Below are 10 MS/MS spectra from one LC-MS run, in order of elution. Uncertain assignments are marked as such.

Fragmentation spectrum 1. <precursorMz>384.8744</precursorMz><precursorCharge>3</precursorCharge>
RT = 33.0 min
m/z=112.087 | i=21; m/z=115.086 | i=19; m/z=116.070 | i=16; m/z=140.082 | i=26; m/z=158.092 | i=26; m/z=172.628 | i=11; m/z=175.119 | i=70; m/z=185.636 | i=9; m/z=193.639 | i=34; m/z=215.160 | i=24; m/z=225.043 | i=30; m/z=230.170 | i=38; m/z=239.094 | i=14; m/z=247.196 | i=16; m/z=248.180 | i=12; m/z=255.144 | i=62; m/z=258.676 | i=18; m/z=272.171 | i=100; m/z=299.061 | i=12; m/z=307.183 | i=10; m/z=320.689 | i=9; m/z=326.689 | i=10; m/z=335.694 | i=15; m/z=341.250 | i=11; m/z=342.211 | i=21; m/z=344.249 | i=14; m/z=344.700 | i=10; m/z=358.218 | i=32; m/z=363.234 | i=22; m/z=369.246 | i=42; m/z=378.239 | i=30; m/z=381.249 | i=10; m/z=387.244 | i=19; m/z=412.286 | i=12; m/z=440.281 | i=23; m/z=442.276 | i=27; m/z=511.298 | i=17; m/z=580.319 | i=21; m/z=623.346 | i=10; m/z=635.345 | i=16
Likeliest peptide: [TMT6plex]-RASS[Phospho]GLPR, 95%; else [TMT6plex]-RAS[Phospho]SGLPR, 5%
Labelled peaks under the best match: 175.119 is y1, 272.171 is y2, 442.276 is y4, 193.639 is b1^2, 158.092 is y1-NH3, 255.144 is y2-NH3, 511.298 is y5-H3PO4, 440.281 is b2-NH3, 307.183 is b4-H3PO4^2, 335.694 is b5-H3PO4^2, 112.087 is immonium R-NH3, 230.170 is cleaved tag

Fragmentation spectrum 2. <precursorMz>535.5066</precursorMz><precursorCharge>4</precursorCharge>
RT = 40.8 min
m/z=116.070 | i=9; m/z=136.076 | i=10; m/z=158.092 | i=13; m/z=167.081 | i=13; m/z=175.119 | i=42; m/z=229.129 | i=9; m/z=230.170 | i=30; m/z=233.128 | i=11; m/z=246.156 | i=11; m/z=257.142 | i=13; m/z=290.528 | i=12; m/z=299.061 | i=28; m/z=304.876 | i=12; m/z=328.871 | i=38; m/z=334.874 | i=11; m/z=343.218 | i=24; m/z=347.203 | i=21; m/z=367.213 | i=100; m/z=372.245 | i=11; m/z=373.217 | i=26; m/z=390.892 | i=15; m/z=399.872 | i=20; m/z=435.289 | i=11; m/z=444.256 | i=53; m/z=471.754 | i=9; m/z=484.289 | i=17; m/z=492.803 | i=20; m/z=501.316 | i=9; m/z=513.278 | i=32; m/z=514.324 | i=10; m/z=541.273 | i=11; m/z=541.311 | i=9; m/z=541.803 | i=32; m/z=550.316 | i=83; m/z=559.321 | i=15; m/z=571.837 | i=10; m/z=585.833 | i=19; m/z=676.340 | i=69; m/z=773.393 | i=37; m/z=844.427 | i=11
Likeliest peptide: [TMT6plex]-RK[TMT6plex]GS[Phospho]DDAPYS[Phospho]PTAR, 99%
Labelled peaks: 175.119 is y1, 246.156 is y2, 347.203 is y3, 444.256 is y4, 399.872 is b6^3, 158.092 is y1-NH3, 229.129 is y2-NH3, 513.278 is y5-H3PO4, 257.142 is y5-H3PO4^2, 676.340 is y6-H3PO4, 773.393 is y7-H3PO4, 844.427 is y8-H3PO4, 435.289 is b4-H3PO4^2, 492.803 is b5-H3PO4^2, 550.316 is b6-H3PO4^2, 585.833 is b7-H3PO4^2, 136.076 is immonium Y, 230.170 is cleaved tag

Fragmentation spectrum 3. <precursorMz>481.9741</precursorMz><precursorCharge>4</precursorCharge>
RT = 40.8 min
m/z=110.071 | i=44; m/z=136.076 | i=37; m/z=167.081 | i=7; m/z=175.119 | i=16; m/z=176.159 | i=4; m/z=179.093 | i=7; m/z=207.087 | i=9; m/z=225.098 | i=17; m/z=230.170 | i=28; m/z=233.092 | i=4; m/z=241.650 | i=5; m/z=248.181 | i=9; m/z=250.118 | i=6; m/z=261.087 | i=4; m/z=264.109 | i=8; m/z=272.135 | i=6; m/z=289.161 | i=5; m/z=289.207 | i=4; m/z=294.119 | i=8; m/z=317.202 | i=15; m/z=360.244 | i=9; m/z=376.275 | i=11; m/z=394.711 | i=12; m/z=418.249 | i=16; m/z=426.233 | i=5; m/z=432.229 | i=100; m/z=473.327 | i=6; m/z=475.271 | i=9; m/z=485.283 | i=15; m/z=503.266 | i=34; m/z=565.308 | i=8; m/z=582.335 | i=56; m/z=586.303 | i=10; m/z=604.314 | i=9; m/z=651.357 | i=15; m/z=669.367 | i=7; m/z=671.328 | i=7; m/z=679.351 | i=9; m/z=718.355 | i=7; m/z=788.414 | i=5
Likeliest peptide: [TMT6plex]-SDATNYASHS[Phospho]PPVNR, 95%
Labelled peaks: 175.119 is y1, 289.161 is y2, 485.283 is y4, 582.335 is y5, 317.202 is b1, 432.229 is b2, 503.266 is b3, 604.314 is b4, 718.355 is b5, 272.135 is y2-NH3, 565.308 is y5-NH3, 651.357 is y6-H3PO4, 788.414 is y7-H3PO4, 394.711 is y7-H3PO4^2, 586.303 is b4-H2O, 289.207 is a1, 475.271 is a3, 207.087 is internal SH-H2O, 225.098 is internal SH, 110.071 is immonium H, 136.076 is immonium Y, 230.170 is cleaved tag

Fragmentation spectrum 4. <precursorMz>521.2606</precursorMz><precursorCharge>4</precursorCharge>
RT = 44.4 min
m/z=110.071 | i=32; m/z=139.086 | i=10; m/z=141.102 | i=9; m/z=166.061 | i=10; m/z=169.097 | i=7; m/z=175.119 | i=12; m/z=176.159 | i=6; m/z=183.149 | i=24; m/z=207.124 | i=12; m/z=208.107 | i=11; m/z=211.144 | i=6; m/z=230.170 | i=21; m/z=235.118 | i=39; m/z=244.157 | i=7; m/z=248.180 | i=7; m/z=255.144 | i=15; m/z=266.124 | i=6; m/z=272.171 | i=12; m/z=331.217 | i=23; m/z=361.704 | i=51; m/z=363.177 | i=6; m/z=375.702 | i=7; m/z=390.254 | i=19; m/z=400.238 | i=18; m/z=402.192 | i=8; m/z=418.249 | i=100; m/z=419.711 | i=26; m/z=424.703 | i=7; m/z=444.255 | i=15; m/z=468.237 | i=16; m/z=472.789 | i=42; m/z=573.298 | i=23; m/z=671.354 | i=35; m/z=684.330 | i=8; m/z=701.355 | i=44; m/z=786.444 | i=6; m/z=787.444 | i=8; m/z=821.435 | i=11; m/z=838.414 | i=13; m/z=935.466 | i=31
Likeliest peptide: [TMT6plex]-TSPSS[Phospho]PAPLPHQEATPR, 75%; else [TMT6plex]-TSPS[Phospho]SPAPLPHQEATPR, 20%
Labelled peaks under the best match: 175.119 is y1, 272.171 is y2, 444.255 is y4, 573.298 is y5, 701.355 is y6, 838.414 is y7, 419.711 is y7^2, 935.466 is y8, 468.237 is y8^2, 331.217 is b1, 418.249 is b2, 255.144 is y2-NH3, 684.330 is y6-NH3, 400.238 is b2-H2O, 671.354 is b5-H3PO4, 390.254 is a2, 141.102 is internal PA-CO, 169.097 is internal PA, 183.149 is internal PL-CO, 207.124 is internal PH-CO, 211.144 is internal PL, 235.118 is internal PH, 266.124 is internal HQ, 363.177 is internal PHQ, 110.071 is immonium H, 230.170 is cleaved tag

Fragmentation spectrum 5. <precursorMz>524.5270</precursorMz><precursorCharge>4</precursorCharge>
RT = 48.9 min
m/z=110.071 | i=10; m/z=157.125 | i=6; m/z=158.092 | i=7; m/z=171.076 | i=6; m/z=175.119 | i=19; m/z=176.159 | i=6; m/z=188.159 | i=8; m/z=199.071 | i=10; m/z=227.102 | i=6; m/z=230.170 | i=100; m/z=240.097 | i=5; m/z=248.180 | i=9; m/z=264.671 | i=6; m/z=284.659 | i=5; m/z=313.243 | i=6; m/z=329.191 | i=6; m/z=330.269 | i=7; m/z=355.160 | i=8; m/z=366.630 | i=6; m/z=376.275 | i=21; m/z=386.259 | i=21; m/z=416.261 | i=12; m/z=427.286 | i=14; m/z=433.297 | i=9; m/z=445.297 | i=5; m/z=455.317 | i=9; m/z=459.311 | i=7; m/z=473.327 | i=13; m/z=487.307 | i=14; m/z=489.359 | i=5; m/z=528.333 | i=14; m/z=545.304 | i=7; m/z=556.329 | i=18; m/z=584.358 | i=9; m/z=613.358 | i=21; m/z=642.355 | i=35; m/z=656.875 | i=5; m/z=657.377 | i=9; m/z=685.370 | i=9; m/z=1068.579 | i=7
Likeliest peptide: [Acetyl]-SK[TMT6plex]S[Phospho]ESPK[TMT6plex]EPEQLR, 80%; else [Acetyl]-SK[TMT6plex]SES[Phospho]PK[TMT6plex]EPEQLR, 15%
Labelled peaks under the best match: 175.119 is y1, 416.261 is y3, 545.304 is y4, 642.355 is y5, 613.358 is y8^2, 656.875 is y9^2, 487.307 is b2, 158.092 is y1-NH3, 556.329 is b3-H3PO4, 685.370 is b4-H3PO4, 459.311 is a2, 355.160 is internal PEQ, 584.358 is internal PK[TMT6plex]E, 230.170 is cleaved tag

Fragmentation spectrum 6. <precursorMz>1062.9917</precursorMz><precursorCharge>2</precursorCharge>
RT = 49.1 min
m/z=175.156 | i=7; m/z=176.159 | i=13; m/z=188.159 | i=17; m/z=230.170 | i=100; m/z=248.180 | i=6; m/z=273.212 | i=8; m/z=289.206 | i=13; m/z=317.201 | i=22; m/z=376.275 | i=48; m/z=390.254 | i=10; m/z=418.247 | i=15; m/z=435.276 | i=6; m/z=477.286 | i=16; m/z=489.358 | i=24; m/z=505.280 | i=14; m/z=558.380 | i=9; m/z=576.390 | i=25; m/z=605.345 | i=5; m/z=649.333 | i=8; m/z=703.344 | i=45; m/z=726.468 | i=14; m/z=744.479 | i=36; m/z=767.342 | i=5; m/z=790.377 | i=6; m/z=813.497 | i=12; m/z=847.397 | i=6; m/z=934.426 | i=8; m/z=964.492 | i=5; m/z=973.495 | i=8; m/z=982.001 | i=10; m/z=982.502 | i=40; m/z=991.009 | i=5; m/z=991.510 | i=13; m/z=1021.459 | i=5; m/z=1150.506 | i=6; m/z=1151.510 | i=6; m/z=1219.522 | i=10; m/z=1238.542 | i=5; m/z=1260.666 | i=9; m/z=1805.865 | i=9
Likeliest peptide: [TMT6plex]-STSM[Oxidation]DSGSSES[Phospho]PASLK[TMT6plex], 90%
Labelled peaks: 376.275 is y1, 489.358 is y2, 576.390 is y3, 744.479 is y5, 317.201 is b1, 418.247 is b2, 505.280 is b3, 767.342 is b5, 558.380 is y3-H2O, 726.468 is y5-H2O, 813.497 is y6-H3PO4, 1260.666 is y11-H3PO4, 703.344 is b5-CH4SO, 790.377 is b6-CH4SO, 847.397 is b7-CH4SO, 934.426 is b8-CH4SO, 1021.459 is b9-CH4SO, 1150.506 is b10-CH4SO, 289.206 is a1, 390.254 is a2, 477.286 is a3, 230.170 is cleaved tag, 1151.510 is b10-CH4SO M+1

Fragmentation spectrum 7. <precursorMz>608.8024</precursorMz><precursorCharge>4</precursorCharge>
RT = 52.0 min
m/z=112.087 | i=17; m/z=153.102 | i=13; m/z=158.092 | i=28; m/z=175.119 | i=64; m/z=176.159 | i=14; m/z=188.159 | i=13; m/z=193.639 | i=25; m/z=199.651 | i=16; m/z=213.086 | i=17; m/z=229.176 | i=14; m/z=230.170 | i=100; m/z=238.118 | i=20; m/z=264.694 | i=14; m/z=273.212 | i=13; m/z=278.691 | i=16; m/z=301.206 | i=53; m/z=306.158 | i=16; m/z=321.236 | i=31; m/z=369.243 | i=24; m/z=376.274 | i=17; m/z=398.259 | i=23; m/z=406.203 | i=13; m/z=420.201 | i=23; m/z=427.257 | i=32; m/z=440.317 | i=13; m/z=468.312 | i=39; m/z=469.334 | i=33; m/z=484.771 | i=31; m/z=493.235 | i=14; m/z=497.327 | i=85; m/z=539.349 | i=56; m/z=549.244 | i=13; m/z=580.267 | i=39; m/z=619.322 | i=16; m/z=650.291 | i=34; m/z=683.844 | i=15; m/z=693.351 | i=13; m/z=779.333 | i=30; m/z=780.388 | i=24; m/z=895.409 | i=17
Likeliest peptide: [TMT6plex]-RVALS[Phospho]DDETK[TMT6plex]ETENMR, 99%
Labelled peaks: 175.119 is y1, 306.158 is y2, 420.201 is y3, 549.244 is y4, 650.291 is y5, 779.333 is y6, 619.322 is y8^2, 683.844 is y9^2, 193.639 is b1^2, 278.691 is b3^2, 158.092 is y1-NH3, 468.312 is b2-NH3, 539.349 is b3-NH3, 427.257 is b6-H3PO4^2, 484.771 is b7-H3PO4^2, 112.087 is immonium R-NH3, 230.170 is cleaved tag

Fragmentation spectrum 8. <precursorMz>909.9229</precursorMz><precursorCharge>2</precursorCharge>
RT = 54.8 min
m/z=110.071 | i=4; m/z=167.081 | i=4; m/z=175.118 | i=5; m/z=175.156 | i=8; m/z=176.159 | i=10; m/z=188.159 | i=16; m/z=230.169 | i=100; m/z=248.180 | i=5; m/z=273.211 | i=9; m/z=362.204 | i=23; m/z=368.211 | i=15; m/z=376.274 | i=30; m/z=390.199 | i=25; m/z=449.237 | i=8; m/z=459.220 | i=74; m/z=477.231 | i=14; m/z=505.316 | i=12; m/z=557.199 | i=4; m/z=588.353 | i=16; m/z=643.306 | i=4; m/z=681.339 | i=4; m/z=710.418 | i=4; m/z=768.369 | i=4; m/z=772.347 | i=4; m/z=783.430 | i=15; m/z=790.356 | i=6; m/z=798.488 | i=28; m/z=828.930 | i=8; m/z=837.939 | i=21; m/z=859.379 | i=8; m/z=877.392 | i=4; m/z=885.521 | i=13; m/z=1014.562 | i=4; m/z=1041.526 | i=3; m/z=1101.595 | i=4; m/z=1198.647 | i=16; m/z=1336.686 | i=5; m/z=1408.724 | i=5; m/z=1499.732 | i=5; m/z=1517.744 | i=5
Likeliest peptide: [TMT6plex]-C[Carbamidomethyl]SPSES[Phospho]PLM[Oxidation]EK[TMT6plex], 85%; else [TMT6plex]-C[Carbamidomethyl]S[Phospho]PSESPLM[Oxidation]EK[TMT6plex], 10%
Labelled peaks under the best match: 376.274 is y1, 505.316 is y2, 390.199 is b1, 477.231 is b2, 790.356 is b5, 588.353 is y3-CH4SO, 798.488 is y5-CH4SO, 459.220 is b2-H2O, 643.306 is b4-H2O, 772.347 is b5-H2O, 859.379 is b6-H3PO4, 362.204 is a1, 449.237 is a2, 230.169 is cleaved tag

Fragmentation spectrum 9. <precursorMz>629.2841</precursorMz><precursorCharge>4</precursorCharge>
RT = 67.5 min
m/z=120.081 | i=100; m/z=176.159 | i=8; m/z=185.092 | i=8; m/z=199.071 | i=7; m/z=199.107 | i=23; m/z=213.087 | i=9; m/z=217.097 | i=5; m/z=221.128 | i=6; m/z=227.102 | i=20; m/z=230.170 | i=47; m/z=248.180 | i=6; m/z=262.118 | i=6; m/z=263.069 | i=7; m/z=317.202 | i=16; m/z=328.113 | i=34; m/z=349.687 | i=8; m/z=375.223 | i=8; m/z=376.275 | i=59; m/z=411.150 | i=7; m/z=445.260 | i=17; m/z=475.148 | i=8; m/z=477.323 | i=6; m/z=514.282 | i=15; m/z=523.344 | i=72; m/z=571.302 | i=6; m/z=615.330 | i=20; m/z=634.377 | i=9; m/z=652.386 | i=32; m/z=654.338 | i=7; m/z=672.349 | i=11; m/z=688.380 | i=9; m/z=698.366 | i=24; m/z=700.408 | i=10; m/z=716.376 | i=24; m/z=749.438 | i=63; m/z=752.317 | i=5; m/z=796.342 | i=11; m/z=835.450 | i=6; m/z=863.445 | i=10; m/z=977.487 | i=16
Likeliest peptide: [TMT6plex]-SQS[Phospho]TTFNPDDM[Oxidation]SEPEFK[TMT6plex], 85%; else [TMT6plex]-SQST[Phospho]TFNPDDM[Oxidation]SEPEFK[TMT6plex], 10%
Labelled peaks under the best match: 376.275 is y1, 523.344 is y2, 652.386 is y3, 749.438 is y4, 375.223 is y4^2, 317.202 is b1, 445.260 is b2, 634.377 is y3-H2O, 514.282 is b3-H3PO4, 615.330 is b4-H3PO4, 716.376 is b5-H3PO4, 796.342 is b5-H2O, 863.445 is b6-H3PO4, 977.487 is b7-H3PO4, 185.092 is internal PD-CO, 199.107 is internal EP-CO, 213.087 is internal PD, 227.102 is internal EP, 262.118 is internal FN, 263.069 is internal DM[Oxidation], 328.113 is internal PDD, 475.148 is internal PDDM[Oxidation], 120.081 is immonium F, 230.170 is cleaved tag

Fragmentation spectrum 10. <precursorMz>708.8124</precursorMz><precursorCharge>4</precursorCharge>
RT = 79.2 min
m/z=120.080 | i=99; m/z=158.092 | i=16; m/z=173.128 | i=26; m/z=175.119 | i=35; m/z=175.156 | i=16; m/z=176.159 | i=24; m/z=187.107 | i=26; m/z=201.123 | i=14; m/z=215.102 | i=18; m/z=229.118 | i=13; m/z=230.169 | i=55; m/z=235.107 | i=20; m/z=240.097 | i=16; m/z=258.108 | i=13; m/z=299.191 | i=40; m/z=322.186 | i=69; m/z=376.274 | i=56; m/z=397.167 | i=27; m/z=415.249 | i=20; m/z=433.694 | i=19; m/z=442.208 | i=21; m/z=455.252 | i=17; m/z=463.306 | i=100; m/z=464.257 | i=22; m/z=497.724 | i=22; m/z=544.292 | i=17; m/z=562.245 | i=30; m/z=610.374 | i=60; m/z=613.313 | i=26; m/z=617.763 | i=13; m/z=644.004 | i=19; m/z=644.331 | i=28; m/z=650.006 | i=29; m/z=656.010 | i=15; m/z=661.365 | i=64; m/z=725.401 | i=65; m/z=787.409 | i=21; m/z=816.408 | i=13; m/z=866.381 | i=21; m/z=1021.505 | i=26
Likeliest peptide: [TMT6plex]-GQES[Phospho]S[Phospho]SDQEQVDVESIDFSK[TMT6plex], 30%; else [TMT6plex]-GQES[Phospho]SS[Phospho]DQEQVDVESIDFSK[TMT6plex], 30%; else [TMT6plex]-GQES[Phospho]SSDQEQVDVES[Phospho]IDFSK[TMT6plex], 10%; else [TMT6plex]-GQESS[Phospho]S[Phospho]DQEQVDVESIDFSK[TMT6plex], 10%
Labelled peaks under the best match: 376.274 is y1, 463.306 is y2, 610.374 is y3, 725.401 is y4, 415.249 is b2, 544.292 is b3, 613.313 is b4-H3PO4, 120.080 is immonium F, 230.169 is cleaved tag

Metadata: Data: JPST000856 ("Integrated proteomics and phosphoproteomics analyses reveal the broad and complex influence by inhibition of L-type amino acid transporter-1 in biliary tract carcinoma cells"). The analysed material came from Homo sapiens. Proteins were cut into peptides with trypsin. MS used: Q Exactive.